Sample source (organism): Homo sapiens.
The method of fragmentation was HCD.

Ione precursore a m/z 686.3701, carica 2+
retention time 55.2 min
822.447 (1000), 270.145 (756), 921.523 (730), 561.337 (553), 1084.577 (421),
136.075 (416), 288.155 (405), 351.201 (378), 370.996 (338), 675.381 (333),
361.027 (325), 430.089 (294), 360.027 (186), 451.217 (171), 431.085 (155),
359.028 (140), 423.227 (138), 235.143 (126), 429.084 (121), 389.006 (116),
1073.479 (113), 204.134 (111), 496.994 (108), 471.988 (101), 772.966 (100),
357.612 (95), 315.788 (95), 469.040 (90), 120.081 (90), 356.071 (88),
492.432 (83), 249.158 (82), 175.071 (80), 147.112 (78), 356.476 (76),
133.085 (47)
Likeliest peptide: SSLYVFNPIFGK
How sure: high, 99%
Monoisotopic mass: 1370.7234 Da | Precursor error: +1.6 ppm | Bond coverage: 9 of 11 | Order taken from the database: P8-I9
Labelled peaks:
822.447 (1000) [y7], 270.145 (756) [b3-H2O], 921.523 (730) [y8], 561.337 (553) [y5], 1084.577 (421) [y9],
136.075 (416) [Imm-Y], 288.155 (405) [b3], 351.201 (378) [y3], 370.996 (338) [unassigned], 675.381 (333) [y6],
361.027 (325) [unassigned], 430.089 (294) [unassigned], 360.027 (186) [unassigned], 451.217 (171) [b4], 431.085 (155) [unassigned],
359.028 (140) [unassigned], 423.227 (138) [unassigned], 235.143 (126) [unassigned], 429.084 (121) [unassigned], 389.006 (116) [unassigned],
1073.479 (113) [unassigned], 204.134 (111) [y2], 496.994 (108) [unassigned], 471.988 (101) [unassigned], 772.966 (100) [unassigned],
357.612 (95) [unassigned], 315.788 (95) [unassigned], 469.040 (90) [unassigned], 120.081 (90) [Imm-F], 356.071 (88) [unassigned],
492.432 (83) [unassigned], 249.158 (82) [unassigned], 175.071 (80) [b2], 147.112 (78) [y1], 356.476 (76) [unassigned],
133.085 (47) [unassigned]